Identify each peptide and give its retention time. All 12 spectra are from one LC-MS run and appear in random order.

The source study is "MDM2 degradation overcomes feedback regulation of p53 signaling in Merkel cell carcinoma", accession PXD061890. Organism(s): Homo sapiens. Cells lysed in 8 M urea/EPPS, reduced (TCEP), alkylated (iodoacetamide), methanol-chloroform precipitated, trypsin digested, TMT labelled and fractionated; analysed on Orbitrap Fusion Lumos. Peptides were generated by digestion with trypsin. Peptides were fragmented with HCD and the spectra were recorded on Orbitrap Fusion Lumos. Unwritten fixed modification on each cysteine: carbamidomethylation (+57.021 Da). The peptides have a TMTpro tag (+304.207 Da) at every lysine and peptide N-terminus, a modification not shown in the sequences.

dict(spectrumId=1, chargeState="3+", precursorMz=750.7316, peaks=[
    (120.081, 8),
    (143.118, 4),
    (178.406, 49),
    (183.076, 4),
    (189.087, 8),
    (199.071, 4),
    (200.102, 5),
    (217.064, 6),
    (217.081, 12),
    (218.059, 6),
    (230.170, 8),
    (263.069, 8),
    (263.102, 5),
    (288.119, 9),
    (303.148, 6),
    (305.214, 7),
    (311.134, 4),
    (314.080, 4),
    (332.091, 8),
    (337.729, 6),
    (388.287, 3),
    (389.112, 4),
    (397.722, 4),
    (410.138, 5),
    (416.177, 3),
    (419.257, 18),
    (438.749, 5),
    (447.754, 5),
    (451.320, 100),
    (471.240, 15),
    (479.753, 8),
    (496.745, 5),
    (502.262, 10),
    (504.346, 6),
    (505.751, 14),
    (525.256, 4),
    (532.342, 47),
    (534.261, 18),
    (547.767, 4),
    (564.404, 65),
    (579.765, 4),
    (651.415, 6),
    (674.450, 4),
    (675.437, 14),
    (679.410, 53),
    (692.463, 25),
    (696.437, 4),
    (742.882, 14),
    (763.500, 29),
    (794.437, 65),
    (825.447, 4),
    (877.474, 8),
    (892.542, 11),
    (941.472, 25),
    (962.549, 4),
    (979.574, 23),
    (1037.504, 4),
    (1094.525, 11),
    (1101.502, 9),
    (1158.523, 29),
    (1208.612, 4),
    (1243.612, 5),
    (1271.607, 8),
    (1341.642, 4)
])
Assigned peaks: y1 +K 451.320, y2 +L 564.404, y3 +Q 692.463, y4 +A 763.500, y5 +E 892.542, y6 +S 979.574, b1 +N 419.257, b2 +L 532.342, b3 +F 679.410, b4 +D 794.437, b5 +M[Oxidation] 941.472, b6 +C 1101.502, b7 +G 1158.523, b8 +I 1271.607, y3-H2O 674.450, y3-NH3 675.437, y6-NH3 962.549, b5-CH4SO 877.474, b6-CH4SO 1037.504, b7-CH4SO 1094.525, a2 504.346, a3 651.415, a8 1243.612, internal SE-CO 189.087, internal SE-H2O 199.071, internal AQ 200.102, internal SE 217.081, internal CG 218.059, internal DM[Oxidation] 263.069, internal FD 263.102, internal SEA 288.119, internal FDM[Oxidation] 410.138, internal SEAQ 416.177, imm(F) 120.081, intact tag 305.214
Sequence: NLFDM[Oxidation]CGISEAQLK (99%)
tR = 52.5 min

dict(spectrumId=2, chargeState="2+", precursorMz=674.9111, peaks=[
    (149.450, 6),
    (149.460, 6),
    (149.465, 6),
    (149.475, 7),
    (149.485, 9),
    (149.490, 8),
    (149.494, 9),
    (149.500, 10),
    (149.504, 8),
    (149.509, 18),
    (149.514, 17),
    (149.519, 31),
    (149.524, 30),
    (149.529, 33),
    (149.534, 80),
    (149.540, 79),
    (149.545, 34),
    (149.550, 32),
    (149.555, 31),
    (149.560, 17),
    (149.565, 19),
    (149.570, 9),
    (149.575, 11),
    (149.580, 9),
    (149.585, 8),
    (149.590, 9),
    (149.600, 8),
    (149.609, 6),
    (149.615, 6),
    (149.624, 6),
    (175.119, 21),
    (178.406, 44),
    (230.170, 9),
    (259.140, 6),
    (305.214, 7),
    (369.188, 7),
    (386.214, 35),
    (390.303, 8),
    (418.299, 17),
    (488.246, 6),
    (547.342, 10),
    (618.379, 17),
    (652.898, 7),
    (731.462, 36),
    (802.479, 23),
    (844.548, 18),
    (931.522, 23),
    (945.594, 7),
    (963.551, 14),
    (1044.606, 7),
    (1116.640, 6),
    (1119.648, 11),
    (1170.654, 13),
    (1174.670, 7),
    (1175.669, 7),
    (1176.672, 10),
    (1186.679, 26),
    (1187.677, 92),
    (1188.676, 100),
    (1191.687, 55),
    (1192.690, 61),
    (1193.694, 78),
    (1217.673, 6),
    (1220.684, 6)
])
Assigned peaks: y1 +R 175.119, y7 802.479, y8 +E 931.522, b1 +L 418.299, b2 +E 547.342, b3 +A 618.379, b4 +L 731.462, b5 +I 844.548, b6 +T 945.594, y2-NH3 259.140, y3-H2O 386.214, y4-NH3 488.246, a1 390.303, intact tag 305.214
Sequence: LEALITQTR (99%)
tR = 43.1 min

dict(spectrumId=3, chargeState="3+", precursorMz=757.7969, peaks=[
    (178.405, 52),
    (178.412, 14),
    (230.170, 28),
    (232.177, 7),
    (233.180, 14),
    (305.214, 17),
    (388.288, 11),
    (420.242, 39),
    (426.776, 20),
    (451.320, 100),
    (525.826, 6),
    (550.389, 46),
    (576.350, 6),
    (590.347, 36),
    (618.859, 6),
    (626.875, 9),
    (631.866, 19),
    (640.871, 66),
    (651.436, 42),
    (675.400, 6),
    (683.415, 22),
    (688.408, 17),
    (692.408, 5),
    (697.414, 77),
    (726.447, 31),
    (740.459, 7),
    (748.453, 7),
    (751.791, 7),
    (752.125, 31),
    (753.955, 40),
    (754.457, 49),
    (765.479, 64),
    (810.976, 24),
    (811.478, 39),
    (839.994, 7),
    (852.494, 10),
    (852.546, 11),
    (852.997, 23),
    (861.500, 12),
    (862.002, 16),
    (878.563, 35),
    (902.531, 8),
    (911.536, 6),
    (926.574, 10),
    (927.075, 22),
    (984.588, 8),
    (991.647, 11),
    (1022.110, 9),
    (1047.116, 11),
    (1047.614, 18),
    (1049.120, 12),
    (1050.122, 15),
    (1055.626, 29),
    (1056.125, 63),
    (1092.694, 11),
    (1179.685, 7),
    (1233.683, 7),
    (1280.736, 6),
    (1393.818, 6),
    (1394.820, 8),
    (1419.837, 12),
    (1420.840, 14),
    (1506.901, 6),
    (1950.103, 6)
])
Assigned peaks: y1 +K 451.320, y2 +V 550.389, y3 +T 651.436, y4 +N 765.479, y5 +L 878.563, y6 +L 991.647, y7 +T 1092.694, y10 +PTE 1419.837, y11^2 +K 926.574, b1 +D 420.242, b2 +K 852.546, b2^2 426.776, b4^2 +PT 525.826, b5 +E 1179.685, b5^2 590.347, b6 +T 1280.736, b6^2 640.871, b7 +L 1393.818, b7^2 697.414, b8 +L 1506.901, b8^2 753.955, b9^2 +N 810.976, b10^2 +T 861.500, y4-NH3 748.453, b6-H2O^2 631.866, b7-H2O^2 688.408, b10-H2O^2 852.494, p-H2O^3 751.791, p-NH3^3 752.125, intact tag 305.214, b8^2 13C 754.457, b9^2 13C 811.478, b10^2 13C 862.002, b7 13C 1394.820, y10 13C 1420.840
Sequence: DKPTETLLNTVK (99%)
tR = 40.2 min

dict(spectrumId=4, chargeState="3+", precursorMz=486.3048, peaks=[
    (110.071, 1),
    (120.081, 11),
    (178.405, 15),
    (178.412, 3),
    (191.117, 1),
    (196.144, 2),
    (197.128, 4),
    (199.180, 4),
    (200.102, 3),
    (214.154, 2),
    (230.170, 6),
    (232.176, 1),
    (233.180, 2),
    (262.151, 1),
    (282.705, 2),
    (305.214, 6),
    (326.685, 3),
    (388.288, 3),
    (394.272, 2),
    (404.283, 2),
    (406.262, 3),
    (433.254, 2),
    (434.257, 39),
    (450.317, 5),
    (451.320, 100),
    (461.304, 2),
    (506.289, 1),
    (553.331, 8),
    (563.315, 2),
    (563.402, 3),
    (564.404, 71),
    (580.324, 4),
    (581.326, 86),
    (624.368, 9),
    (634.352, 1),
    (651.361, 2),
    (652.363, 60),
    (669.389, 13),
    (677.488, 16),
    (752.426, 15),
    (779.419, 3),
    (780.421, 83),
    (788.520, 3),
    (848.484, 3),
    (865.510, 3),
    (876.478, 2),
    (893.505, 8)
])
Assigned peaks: y1 +K 451.320, y2 +I 564.404, y2^2 282.705, y3 +I 677.488, b1 +E 434.257, b2 +F 581.326, b3 +A 652.363, b4 +Q 780.421, b5 +I 893.505, y4-NH3 788.520, b2-H2O 563.315, b3-H2O 634.352, b5-NH3 876.478, a1 406.262, a2 553.331, a3 624.368, a4 752.426, a5 865.510, internal AQ 200.102, imm(F) 120.081, intact tag 305.214
Sequence: EFAQIIK (90%) / EFAQLIK (5%)
I/L variants: identical fragment masses.
tR = 42.3 min

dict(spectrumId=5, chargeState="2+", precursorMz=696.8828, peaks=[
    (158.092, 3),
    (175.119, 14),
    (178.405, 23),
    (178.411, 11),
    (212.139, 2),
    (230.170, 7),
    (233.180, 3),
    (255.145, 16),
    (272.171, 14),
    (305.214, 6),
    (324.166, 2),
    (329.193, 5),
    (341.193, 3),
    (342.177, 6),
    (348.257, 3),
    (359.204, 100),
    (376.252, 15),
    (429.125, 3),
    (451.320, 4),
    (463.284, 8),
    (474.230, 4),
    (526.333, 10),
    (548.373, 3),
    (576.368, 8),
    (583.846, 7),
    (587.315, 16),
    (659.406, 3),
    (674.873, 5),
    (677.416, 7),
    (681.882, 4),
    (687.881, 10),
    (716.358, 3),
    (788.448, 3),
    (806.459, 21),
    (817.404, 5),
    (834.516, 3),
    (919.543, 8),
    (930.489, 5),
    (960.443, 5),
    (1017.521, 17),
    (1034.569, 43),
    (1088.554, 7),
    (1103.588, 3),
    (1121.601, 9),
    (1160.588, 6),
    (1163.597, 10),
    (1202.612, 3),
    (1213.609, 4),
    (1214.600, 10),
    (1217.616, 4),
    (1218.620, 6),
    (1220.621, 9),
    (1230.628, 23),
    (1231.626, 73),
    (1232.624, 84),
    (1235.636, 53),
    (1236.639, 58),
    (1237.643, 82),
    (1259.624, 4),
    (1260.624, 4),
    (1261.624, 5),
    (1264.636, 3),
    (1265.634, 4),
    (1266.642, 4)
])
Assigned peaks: y1 +R 175.119, y2 +P 272.171, y3 +S 359.204, y4 +D 474.230, y5 +L 587.315, y6 +E 716.358, y7 +T 817.404, y8 +L 930.489, y9 +S 1017.521, b1 +A 376.252, b2 +S 463.284, b3 +L 576.368, b4 +T 677.416, b5 +E 806.459, b6 +L 919.543, b7 +D 1034.569, b8 +S 1121.601, y1-NH3 158.092, y2-NH3 255.145, y3-H2O 341.193, y3-NH3 342.177, b4-H2O 659.406, b5-H2O 788.448, b8-H2O 1103.588, a1 348.257, a3 548.373, p-H2O^2 687.881, intact tag 305.214
Sequence: ASLTELDSPR (90%)
tR = 19.3 min

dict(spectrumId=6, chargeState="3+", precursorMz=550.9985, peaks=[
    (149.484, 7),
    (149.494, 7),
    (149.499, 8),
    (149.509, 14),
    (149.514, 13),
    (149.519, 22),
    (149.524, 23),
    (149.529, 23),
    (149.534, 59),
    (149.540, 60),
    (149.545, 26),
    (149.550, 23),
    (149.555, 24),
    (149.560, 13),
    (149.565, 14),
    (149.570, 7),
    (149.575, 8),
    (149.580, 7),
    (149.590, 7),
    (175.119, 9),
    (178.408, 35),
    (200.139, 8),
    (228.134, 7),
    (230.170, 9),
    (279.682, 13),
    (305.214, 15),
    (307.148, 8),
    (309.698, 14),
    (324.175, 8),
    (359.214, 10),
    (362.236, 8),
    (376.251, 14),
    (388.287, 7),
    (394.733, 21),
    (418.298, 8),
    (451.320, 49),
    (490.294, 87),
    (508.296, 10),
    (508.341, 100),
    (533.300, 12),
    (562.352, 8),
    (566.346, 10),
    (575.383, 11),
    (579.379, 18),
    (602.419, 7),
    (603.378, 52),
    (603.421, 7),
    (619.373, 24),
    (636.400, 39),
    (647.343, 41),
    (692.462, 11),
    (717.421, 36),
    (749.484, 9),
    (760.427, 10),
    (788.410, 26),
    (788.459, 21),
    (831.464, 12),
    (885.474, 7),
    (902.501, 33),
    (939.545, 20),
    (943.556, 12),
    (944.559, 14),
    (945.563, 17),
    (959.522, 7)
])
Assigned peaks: y1 +K 451.320, y2 +G 508.341, y3 +Q 636.400, y4 +L 749.484, b1 +A 376.251, b2 +N 490.294, b3 +I 603.378, b4 +N 717.421, b5 +A 788.459, b6 +N 902.501, y3-NH3 619.373, b6-NH3 885.474, a3 575.383, intact tag 305.214
Sequence: ANINANLQGK (99%)
tR = 17.8 min

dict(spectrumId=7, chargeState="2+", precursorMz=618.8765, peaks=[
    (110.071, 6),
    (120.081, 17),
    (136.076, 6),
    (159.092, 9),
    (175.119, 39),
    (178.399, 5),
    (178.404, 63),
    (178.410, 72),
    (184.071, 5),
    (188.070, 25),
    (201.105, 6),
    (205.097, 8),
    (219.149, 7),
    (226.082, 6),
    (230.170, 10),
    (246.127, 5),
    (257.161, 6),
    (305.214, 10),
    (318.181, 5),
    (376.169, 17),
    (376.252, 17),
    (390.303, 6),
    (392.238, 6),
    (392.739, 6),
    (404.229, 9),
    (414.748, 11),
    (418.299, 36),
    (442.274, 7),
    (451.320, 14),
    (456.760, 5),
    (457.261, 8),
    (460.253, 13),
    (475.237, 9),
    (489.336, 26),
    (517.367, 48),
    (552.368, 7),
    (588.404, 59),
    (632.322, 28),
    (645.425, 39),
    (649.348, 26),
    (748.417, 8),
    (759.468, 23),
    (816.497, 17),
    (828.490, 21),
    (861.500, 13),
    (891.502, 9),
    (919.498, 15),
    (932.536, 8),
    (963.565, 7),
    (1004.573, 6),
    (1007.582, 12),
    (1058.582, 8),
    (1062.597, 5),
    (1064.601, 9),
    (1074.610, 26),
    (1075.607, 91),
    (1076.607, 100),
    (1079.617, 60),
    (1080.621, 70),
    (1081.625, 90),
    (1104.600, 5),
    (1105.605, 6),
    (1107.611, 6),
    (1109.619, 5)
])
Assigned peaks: y1 +R 175.119, y5 649.348, y6 +V 748.417, y7 +L 861.500, b1 +A 376.252, b2 +L 489.336, b3 +V 588.404, b5 +PM 816.497, b6 +F 963.565, y2-NH3 257.161, y3-NH3 404.229, y5-NH3 632.322, internal PMF 376.169, internal VPMF 475.237, imm(F) 120.081, intact tag 305.214
Sequence: ALVPMFVR (99%)
tR = 57.4 min

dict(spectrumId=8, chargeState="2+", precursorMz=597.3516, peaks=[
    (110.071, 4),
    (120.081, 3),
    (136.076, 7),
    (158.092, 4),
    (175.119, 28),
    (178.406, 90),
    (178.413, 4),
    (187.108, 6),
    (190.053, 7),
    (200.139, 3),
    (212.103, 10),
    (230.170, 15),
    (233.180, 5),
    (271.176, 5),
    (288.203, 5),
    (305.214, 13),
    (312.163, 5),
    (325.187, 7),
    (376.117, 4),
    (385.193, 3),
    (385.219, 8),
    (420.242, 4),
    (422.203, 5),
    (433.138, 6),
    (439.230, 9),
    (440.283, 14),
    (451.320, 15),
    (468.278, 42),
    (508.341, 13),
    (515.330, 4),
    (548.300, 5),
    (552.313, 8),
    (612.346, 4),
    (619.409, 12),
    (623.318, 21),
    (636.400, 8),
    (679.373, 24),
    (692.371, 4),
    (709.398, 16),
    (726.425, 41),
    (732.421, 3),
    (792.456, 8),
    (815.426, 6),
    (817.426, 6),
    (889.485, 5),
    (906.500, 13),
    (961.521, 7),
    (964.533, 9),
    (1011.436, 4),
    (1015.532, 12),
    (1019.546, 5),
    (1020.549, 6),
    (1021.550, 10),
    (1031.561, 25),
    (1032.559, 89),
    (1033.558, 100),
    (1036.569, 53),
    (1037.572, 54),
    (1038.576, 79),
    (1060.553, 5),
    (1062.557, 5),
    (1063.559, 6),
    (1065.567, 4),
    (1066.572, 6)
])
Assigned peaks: y1 +R 175.119, y2 +L 288.203, y4 +LN 515.330, y6 +PN 726.425, b1 +Y 468.278, b3 +PN 679.373, b4 +L 792.456, b5 +N 906.500, y1-NH3 158.092, y2-NH3 271.176, y3-NH3 385.219, y5-NH3 612.346, y6-NH3 709.398, a1 440.283, internal PNL 325.187, internal PNLN 439.230, internal PNLNL 552.313, imm(Y) 136.076, intact tag 305.214
Sequence: YPNLNLR (99%)
tR = 24.0 min

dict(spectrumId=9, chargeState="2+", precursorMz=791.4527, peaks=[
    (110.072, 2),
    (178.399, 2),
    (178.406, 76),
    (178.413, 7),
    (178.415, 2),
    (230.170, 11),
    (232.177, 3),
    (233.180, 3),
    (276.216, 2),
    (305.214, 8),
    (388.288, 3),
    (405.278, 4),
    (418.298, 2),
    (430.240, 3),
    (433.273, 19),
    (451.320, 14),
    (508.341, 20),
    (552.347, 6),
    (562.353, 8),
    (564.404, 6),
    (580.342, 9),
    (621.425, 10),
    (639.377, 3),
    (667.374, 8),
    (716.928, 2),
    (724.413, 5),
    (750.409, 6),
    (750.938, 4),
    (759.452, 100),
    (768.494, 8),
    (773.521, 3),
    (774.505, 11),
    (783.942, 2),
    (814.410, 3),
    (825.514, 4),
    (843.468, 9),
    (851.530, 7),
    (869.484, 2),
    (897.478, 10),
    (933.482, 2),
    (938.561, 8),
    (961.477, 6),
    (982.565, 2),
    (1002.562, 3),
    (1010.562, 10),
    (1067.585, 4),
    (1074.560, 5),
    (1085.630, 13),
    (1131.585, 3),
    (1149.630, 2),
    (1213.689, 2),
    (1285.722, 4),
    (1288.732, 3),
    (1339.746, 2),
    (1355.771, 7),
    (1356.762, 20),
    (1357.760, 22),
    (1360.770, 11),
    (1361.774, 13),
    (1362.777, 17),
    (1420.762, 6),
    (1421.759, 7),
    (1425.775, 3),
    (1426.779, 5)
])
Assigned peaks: y1 +K 451.320, y2 +G 508.341, y3 +L 621.425, y4 +F 768.494, y6 +SM[Oxidation] 1002.562, y7 +F 1149.630, b1 +Q 433.273, b2 +F 580.342, b3 +S 667.374, b4 +M[Oxidation] 814.410, b5 +F 961.477, b6 +L 1074.560, b7 +G 1131.585, y5-CH4SO 851.530, y6-CH4SO 938.561, y7-CH4SO 1085.630, b4-CH4SO 750.409, b5-CH4SO 897.478, b6-CH4SO 1010.562, b7-CH4SO 1067.585, a1 405.278, a2 552.347, a3 639.377, a5 933.482, p-CH4SO^2 759.452, intact tag 305.214
Sequence: QFSM[Oxidation]FLGK (99%)
tR = 45.2 min

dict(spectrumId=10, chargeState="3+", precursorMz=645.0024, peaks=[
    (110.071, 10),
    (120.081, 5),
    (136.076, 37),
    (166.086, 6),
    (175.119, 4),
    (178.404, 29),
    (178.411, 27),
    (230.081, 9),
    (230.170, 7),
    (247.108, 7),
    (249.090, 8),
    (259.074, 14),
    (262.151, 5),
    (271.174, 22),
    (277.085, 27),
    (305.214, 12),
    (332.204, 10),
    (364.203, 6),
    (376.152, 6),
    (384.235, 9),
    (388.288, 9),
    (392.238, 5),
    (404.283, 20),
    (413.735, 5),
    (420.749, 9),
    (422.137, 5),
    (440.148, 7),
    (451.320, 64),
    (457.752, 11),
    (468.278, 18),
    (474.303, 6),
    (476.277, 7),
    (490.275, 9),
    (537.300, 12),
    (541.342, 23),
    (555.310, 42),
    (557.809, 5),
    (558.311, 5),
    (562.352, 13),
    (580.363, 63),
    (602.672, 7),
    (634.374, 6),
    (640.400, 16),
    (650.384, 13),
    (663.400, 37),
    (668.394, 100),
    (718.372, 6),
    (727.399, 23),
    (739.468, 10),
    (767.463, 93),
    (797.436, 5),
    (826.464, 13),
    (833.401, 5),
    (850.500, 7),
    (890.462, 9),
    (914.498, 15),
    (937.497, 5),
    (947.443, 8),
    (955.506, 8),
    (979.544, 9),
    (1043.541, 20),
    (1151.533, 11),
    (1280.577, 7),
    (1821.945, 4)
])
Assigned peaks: y1 +K 451.320, y2 +E 580.363, y3 +M[Oxidation] 727.399, y3^2 364.203, y4 +Y 890.462, b1 +Y 468.278, b2 +S 555.310, b3 +L 668.394, b4 +V 767.463, b5 +M[Oxidation] 914.498, b6 +E 1043.541, y2-H2O 562.352, y3-CH4SO 663.400, y3-CH4SO^2 332.204, y4-CH4SO 826.464, y5-CH4SO 955.506, b2-H2O 537.300, b3-H2O 650.384, b5-CH4SO 850.500, b6-CH4SO 979.544, a3 640.400, a4 739.468, internal M[Oxidation]E-CO 249.090, internal M[Oxidation]E-H2O 259.074, internal M[Oxidation]E 277.085, internal VM[Oxidation]E 376.152, internal M[Oxidation]EY-H2O 422.137, internal M[Oxidation]EY 440.148, imm(Y) 136.076, intact tag 305.214
Sequence: YSLVM[Oxidation]EYM[Oxidation]EK (99%)
tR = 32.5 min

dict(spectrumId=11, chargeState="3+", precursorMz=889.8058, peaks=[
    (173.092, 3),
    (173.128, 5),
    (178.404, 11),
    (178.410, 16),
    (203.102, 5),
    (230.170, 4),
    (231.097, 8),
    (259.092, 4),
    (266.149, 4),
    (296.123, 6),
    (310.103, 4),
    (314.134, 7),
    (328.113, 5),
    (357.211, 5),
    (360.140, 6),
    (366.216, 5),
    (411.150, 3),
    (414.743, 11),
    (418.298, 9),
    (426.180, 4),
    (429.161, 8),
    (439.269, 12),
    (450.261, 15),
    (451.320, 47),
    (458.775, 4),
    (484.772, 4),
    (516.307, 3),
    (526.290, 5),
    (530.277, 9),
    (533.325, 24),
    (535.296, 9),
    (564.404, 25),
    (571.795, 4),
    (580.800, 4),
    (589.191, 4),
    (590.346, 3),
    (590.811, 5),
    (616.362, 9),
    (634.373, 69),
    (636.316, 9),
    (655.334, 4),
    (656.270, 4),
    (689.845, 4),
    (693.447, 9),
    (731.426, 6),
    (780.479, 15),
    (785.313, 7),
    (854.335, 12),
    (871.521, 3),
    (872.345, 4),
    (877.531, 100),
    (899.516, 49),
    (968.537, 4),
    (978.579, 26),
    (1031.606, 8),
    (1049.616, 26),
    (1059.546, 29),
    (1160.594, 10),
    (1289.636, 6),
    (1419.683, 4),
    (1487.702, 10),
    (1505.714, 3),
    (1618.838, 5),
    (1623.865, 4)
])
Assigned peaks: y1 +K 451.320, y2 +I 564.404, y3 +E 693.447, y4 +S 780.479, y5 +P 877.531, y5^2 439.269, y6 +T 978.579, y7 +A 1049.616, b1 +I 418.298, b2 +D 533.325, b3 +T 634.373, b4 +P 731.426, b6 +PA 899.516, b7 +C 1059.546, b8 +T 1160.594, b9 +E 1289.636, b11 +ES 1505.714, y7-H2O 1031.606, y7-H2O^2 516.307, b3-H2O 616.362, b11-H2O 1487.702, a6 871.521, internal AT 173.092, internal TE-CO 203.102, internal TE 231.097, internal EE 259.092, internal PPA 266.149, internal DTP-H2O 296.123, internal DTP 314.134, internal TEE 360.140, internal PPAC 426.180, internal PPACTE 656.270
Sequence: IDTPPACTEESIATPSEIK (99%)
tR = 41.6 min

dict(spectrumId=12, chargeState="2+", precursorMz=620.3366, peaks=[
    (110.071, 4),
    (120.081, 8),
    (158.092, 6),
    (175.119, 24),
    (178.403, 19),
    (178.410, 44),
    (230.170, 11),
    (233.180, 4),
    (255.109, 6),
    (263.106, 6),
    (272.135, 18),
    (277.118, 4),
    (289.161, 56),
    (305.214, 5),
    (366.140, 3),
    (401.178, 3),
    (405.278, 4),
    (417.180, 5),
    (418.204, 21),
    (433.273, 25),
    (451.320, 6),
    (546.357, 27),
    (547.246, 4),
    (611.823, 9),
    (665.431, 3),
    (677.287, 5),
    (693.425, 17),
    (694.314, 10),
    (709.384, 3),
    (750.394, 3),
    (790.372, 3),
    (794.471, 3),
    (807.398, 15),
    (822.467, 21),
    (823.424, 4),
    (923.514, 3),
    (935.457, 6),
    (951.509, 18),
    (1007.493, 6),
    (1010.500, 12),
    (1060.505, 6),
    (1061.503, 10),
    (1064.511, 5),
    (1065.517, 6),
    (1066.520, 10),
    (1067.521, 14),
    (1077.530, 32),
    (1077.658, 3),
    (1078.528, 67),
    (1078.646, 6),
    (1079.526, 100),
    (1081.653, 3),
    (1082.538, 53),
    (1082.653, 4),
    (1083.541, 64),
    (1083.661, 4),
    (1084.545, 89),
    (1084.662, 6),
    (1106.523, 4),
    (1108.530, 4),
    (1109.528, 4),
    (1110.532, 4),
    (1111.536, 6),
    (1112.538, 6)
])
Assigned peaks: y1 +R 175.119, y2 +N 289.161, y3 +E 418.204, y4 +E 547.246, y5 +F 694.314, y6 +I 807.398, b1 +Q 433.273, b2 +I 546.357, b3 +F 693.425, b4 +E 822.467, b5 +E 951.509, y1-NH3 158.092, y2-NH3 272.135, y3-NH3 401.178, y5-NH3 677.287, y6-NH3 790.372, a1 405.278, a3 665.431, a4 794.471, a5 923.514, p-NH3^2 611.823, imm(F) 120.081, intact tag 305.214
Sequence: QIFEENR (99%)
tR = 13.3 min